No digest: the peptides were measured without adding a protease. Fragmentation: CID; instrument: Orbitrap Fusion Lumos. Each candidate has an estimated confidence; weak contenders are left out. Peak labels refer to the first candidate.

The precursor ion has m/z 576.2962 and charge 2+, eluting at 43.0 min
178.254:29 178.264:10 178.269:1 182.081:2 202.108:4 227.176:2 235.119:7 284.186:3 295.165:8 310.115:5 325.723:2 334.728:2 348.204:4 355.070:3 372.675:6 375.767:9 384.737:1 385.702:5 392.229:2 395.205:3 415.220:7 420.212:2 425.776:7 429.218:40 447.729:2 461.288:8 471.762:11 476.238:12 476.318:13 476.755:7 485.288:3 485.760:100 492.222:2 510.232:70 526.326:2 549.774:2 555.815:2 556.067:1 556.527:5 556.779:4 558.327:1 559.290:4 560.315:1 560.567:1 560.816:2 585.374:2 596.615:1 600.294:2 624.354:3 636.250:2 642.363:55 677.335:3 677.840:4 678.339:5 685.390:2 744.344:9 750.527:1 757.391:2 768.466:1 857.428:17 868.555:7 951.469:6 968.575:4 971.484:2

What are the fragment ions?
y1+ 182.081
y2+ 295.165
y5+ 642.363
y6+ 757.391
y7++ 447.729
y8+ 951.469
y8++ 476.238
b4+ 395.205
b5+ 510.232
b7+ 744.344
b7++ 372.675
b8+ 857.428
b8++ 429.218
b9++ 485.760
b5-H2O+ 492.222
b8-H2O++ 420.212
b9-H2O++ 476.755
int. LL 227.176
int. PH 235.119
int. GHD 310.115
int. PHL 348.204
int. PHLL 461.288

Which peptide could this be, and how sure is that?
{"SIGHDPHLLY": 0.99}

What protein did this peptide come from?
Geranylgeranyl transferase type-2 subunit beta (RABGGTB, P53611), residues 88 to 97.